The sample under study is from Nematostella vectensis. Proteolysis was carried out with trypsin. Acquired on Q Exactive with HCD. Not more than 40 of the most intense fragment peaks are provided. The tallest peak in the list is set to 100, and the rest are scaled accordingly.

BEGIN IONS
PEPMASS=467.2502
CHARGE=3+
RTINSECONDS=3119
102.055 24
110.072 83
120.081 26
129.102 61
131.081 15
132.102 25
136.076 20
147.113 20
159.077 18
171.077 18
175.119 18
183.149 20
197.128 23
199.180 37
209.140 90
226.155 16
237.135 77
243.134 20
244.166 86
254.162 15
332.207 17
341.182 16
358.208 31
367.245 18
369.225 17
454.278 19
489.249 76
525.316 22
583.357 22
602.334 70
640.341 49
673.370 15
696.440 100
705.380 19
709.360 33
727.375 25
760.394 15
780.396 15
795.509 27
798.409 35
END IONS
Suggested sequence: RPISADSAIMNPK (prob. 99%)
Formula: C59H102N18O19S | Explained intensity: 55% | Bond coverage: 11 of 12 | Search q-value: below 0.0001 | Protein: Clathrin heavy chain (NEMVEDRAFT_v1g163153, A7RVC0) | Protein positions: 64-76 | Taxon: Nematostella vectensis | Neutral mass: 1398.729 Da | Order taken from the database: R1-P2
Identified fragments:
129.102  y1-H2O
131.081  internal SA-CO
147.113  y1
159.077  internal SA
175.119  b3-H2O++
226.155  y2-H2O
237.135  b2-NH3
244.166  y2
254.162  b2
341.182  y3-NH3
358.208  y3
367.245  b3
454.278  b4
489.249  y4
525.316  b5
602.334  y5
640.341  b6
673.370  y6
709.360  b7-H2O
727.375  b7
780.396  b8-H2O
798.409  b8